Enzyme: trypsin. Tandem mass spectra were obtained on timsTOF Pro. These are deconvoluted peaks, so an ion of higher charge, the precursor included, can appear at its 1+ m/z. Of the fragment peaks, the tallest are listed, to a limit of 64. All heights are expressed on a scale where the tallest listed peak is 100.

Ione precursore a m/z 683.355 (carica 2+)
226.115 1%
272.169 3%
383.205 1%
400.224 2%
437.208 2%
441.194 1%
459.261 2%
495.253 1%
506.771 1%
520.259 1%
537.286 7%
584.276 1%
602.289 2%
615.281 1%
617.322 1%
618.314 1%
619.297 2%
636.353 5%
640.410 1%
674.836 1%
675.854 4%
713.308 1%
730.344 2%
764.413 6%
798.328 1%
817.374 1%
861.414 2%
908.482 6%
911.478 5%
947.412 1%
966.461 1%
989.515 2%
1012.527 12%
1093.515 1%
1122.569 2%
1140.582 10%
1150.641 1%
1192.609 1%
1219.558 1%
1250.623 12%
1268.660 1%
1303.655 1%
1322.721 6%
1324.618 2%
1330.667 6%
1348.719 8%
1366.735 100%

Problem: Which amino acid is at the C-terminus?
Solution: That is arginine (R).

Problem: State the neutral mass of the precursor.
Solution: 1364.695 Da; that is (m/z − 1.00728) times 2.

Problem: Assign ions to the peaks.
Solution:
226.115,b2
272.169,y2
383.205,y3-NH3
400.224,y3
437.208,b4-H2O
506.771,y8^2
520.259,y4-NH3
537.286,y4
584.276,b5-H2O
602.289,b5
636.353,y5
674.836,parent-NH3^2
713.308,b6-NH3
730.344,b6
764.413,y6
911.478,y7
966.461,b8
1012.527,y8
1122.569,y9-H2O
1140.582,y9
1250.623,y10-H2O
1268.660,y10

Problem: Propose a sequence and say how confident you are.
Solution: PQQTFQVHQPR
ID confidence: 99%
Runners-up: none